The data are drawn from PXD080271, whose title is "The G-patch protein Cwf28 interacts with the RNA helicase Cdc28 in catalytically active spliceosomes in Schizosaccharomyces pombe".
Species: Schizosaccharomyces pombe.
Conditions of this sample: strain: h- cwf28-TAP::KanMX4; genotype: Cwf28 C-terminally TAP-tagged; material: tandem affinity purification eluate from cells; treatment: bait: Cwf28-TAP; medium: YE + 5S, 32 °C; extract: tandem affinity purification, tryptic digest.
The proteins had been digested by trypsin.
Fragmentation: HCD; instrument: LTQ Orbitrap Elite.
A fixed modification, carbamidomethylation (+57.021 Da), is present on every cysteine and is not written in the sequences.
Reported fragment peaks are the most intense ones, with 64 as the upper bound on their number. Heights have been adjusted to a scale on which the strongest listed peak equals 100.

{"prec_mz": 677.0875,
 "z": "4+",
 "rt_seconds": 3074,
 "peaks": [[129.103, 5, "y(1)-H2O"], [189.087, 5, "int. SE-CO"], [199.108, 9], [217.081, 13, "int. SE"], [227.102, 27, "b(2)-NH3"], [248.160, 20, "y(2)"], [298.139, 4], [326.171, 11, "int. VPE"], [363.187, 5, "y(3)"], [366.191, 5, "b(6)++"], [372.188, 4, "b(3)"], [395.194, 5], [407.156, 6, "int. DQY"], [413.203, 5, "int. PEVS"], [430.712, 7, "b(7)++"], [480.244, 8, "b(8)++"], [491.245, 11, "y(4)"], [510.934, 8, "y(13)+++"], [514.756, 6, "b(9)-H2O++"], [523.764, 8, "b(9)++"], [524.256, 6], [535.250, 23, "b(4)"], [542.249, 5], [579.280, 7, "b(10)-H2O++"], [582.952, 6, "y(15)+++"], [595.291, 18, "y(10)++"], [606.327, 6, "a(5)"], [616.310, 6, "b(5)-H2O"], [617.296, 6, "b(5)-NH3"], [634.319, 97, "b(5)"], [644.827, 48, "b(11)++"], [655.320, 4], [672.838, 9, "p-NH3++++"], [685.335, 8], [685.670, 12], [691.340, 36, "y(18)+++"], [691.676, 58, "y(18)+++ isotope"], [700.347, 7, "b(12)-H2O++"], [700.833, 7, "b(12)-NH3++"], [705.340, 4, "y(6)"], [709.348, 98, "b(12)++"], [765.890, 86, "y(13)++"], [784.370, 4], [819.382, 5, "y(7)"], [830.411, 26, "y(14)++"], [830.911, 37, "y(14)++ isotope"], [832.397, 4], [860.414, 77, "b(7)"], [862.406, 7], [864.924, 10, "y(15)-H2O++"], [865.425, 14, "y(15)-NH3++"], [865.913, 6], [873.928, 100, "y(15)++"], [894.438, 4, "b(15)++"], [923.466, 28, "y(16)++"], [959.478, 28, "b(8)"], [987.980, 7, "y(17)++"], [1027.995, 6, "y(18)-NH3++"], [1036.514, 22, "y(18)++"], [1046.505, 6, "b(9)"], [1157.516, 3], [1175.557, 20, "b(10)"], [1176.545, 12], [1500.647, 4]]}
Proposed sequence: KDQYVPEVSELEVDRVNVDQDTK (0.99)
Modifications: none | Chemical formula: C115H185N31O44 | Precursor error: +0.6 ppm | Cleavages seen: 17 of 22 | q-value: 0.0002 | Taxon: Schizosaccharomyces pombe